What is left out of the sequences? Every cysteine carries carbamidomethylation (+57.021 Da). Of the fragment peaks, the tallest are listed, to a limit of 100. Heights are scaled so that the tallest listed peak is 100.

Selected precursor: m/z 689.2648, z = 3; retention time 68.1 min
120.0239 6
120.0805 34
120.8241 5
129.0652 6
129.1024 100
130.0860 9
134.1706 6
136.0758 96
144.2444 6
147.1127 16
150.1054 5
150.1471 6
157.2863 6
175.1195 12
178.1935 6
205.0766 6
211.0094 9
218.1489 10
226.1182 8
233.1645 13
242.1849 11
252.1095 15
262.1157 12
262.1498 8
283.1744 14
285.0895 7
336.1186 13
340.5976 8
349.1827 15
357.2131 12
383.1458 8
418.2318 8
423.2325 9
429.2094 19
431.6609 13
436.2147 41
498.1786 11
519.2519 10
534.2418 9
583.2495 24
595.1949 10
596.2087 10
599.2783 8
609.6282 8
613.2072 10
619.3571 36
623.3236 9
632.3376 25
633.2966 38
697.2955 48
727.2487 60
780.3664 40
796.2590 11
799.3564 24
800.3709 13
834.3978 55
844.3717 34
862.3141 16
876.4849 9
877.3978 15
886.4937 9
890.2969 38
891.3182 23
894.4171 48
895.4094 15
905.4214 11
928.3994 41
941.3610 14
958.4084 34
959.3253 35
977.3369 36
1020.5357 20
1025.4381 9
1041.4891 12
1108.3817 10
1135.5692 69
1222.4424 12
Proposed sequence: GGHMDDGGYSMNFNM(+15.99)SSSR (99%)
Error: +0.1 ppm
Intensity explained: 45%
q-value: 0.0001
Residues the ladder does not order: G1-H3
Assignments:
175.1195,y1
262.1498,y2
349.1827,y3
436.2147,y4
583.2495,y5
697.2955,y6
844.3717,y7
958.4084,y8
252.1095,b3
383.1458,b4
498.1786,b5
613.2072,b6
727.2487,b8
890.2969,b9
977.3369,b10
1108.3817,b11
1222.4424,b12
519.2519,y5-64
633.2966,y6-64
780.3664,y7-64
595.1949,b6-18
959.3253,b10-18
862.3141,a9
120.0805,immonium F
136.0758,immonium Y

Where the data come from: The sample is from Homo sapiens. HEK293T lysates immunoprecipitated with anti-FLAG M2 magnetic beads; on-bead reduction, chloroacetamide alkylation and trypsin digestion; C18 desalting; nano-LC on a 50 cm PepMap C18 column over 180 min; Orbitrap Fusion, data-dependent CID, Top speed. Sample details: strain: HEK293T; material: cells; genotype: 3x-FLAG-viperin overexpression; treatment: anti-FLAG pull-down; extract: anti-FLAG immunoprecipitation. The digesting enzyme was trypsin. Measured on Orbitrap Fusion (HCD).